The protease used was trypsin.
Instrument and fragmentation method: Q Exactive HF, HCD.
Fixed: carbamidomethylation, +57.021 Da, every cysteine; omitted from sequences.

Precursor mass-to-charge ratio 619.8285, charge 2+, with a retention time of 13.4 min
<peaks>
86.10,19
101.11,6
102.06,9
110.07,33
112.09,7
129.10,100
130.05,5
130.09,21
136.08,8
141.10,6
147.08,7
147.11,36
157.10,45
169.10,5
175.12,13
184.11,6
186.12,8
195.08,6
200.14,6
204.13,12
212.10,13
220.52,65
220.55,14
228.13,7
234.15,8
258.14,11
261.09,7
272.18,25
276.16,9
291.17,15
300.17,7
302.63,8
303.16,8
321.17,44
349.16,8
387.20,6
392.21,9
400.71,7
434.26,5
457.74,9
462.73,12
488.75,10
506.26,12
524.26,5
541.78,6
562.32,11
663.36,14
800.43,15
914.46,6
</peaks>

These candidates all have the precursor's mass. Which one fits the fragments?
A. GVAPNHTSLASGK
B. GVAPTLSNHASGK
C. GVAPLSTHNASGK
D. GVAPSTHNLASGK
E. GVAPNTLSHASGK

A, which is GVAPNHTSLASGK.

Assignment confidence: confident
Annotated peaks: 86.10: immonium L/I | 101.11: immonium K | 110.07: immonium H | 129.10: a2 | 130.09: y1-NH3 | 141.10: internal AP-CO | 147.11: y1 | 157.10: b2 | 169.10: internal AP | 184.11: internal PN-CO | 186.12: y2-H2O | 200.14: a3 | 204.13: y2 | 212.10: internal PN | 228.13: b3 | 291.17: y3 | 392.21: y8-NH3²⁺ | 400.71: y8²⁺ | 457.74: y9²⁺ | 506.26: y10²⁺ | 541.78: y11²⁺ | 562.32: y6 | 663.36: y7 | 800.43: y8 | 914.46: y9